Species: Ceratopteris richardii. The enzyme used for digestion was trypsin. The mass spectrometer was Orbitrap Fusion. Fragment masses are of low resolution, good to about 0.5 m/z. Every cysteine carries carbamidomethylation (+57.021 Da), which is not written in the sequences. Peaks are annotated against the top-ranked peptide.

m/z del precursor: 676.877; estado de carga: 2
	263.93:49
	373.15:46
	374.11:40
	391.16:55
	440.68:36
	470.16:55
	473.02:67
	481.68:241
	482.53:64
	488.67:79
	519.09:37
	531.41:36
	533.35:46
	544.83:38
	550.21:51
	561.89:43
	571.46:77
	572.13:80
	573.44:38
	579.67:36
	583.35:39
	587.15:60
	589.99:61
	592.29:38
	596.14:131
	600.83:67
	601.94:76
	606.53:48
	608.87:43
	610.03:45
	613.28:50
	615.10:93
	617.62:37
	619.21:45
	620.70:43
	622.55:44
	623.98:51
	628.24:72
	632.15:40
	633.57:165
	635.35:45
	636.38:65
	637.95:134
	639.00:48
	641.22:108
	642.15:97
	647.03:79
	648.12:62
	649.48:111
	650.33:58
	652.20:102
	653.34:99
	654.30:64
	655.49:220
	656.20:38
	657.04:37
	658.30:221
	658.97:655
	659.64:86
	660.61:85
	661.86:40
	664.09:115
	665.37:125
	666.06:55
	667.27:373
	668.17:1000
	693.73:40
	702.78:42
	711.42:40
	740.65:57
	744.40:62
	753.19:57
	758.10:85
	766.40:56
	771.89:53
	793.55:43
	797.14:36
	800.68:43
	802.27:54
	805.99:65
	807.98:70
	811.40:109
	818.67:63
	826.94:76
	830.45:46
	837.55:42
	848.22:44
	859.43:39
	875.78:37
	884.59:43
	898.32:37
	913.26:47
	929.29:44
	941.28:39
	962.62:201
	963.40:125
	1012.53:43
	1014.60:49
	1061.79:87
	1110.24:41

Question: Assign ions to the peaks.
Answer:
ion	m/z
y6+	766.40
y8+	962.62
y9+	1061.79
b3+	391.16
y5-H2O+	635.35
y5-NH3+	636.38
b3-H2O+	373.15
prec-H2O++	668.17

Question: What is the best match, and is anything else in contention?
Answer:
#1 QYVPVIYETLK [90%]